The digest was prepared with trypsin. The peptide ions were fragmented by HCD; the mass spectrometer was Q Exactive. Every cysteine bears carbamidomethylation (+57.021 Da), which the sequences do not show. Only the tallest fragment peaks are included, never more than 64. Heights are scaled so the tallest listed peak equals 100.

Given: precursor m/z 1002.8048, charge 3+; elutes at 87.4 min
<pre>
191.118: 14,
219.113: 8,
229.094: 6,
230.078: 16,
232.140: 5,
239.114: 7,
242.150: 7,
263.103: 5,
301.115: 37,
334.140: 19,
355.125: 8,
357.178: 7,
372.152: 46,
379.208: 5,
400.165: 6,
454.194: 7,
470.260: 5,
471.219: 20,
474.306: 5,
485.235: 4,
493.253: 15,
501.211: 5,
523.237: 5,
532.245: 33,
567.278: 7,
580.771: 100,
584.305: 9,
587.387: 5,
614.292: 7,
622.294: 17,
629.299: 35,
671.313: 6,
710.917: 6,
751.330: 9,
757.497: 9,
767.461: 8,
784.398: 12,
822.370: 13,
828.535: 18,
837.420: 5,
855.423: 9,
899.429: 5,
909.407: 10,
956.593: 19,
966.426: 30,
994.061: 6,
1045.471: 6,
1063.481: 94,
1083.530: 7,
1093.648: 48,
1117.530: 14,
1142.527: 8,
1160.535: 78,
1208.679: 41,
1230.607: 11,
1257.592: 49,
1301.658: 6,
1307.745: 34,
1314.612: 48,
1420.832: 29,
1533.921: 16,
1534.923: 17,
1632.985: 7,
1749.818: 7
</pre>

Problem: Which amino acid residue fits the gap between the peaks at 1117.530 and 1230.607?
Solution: A difference of 113.077 is observed; it matches leucine or isoleucine (L/I), residue mass 113.084.

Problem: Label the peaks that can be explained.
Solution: y(2) = 232.140 | y(3) = 379.208 | y(4) = 493.253 | y(5) = 622.294 | y(6) = 751.330 | y(7) = 822.370 | y(8) = 909.407 | y(9) = 966.426 | y(10) = 1063.481 | y(10)(2+) = 532.245 | y(11) = 1160.535 | y(11)(2+) = 580.771 | y(12) = 1257.592 | y(12)(2+) = 629.299 | y(13) = 1314.612 | b(2) = 219.113 | b(3) = 334.140 | b(10) = 1117.530 | b(11) = 1230.607 | b(12) = 1301.658 | b(16) = 1749.818 | y(10)-18 = 1045.471 | y(10)-18(2+) = 523.237 | y(11)-18 = 1142.527 | b(8)-18 = 837.420 | a(2) = 191.118 | internal NN = 229.094 | internal TH = 239.114 | internal FD = 263.103 | internal HFD = 400.165 | internal THFD = 501.211

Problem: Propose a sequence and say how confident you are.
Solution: AFDLGITHFDLANNYGPPPGSAEENFGR
Confidence: 99%
Looks chimeric with: NDAAVLLVDHQAGLLSLVR, 2+, precursor 1002.57. Ions: b(2) = 230.078 | b(3) = 301.115 | b(4) = 372.152 | b(5) = 471.219 | y(4) = 474.306 | b(6) = 584.305 | y(5) = 587.387 | y(7) = 757.497 | y(8) = 828.535 | y(9) = 956.593 | y(10) = 1093.648 | y(11) = 1208.679 | y(12) = 1307.745 | y(13) = 1420.832 | y(14) = 1533.921 | y(15) = 1632.985